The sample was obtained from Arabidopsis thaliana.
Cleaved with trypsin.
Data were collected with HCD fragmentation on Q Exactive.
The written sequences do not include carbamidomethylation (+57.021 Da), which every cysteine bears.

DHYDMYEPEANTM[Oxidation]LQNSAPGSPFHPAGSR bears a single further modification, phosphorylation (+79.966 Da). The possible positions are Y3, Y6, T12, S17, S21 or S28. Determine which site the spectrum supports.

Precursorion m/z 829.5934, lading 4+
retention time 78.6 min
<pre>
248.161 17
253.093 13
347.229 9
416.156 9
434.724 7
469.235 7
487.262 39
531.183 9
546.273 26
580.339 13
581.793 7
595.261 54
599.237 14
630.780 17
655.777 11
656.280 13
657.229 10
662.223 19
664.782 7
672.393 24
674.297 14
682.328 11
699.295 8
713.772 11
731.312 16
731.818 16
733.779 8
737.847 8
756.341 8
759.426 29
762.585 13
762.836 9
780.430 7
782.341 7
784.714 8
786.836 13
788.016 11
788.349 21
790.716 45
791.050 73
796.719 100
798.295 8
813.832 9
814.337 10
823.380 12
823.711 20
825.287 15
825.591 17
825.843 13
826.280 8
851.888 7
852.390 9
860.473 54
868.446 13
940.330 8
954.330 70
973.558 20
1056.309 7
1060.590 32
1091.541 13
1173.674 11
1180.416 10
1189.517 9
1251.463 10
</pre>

The site of modification is S21; the peptide is DHYDMYEPEANTM[Oxidation]LQNSAPGS[Phospho]PFHPAGSR. S21, not S17, is consistent with y11^2 at 595.261, y12^2 at 630.780 and y11 at 1189.517. The evidence from y8^2 at 434.724, y5 at 487.262 and y8 at 868.446 fits S21 and not S28. Supporting ion data: y11^2 at 595.261, y12^2 at 630.780 and y14^2 at 731.312. Fit: S21, not T12.

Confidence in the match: almost certain
Explained peaks:
mz,ion
487.262,y5
868.446,y8
434.724,y8^2
1189.517,y11
595.261,y11^2
630.780,y12^2
674.297,y13^2
731.312,y14^2
851.888,y16^2
788.016,y22^3
253.093,b2
416.156,b3
531.183,b4
662.223,b5
825.287,b6
954.330,b7
1180.416,b9
1251.463,b10
733.779,b12^2
469.235,y9-98^2
1091.541,y11-98
546.273,y11-98^2
581.793,y12-98^2
682.328,y14-98^2
786.836,y15-17^2
798.295,b13-18^2
731.818,y14^2+i
788.349,y22^3+i
852.390,y16^2+i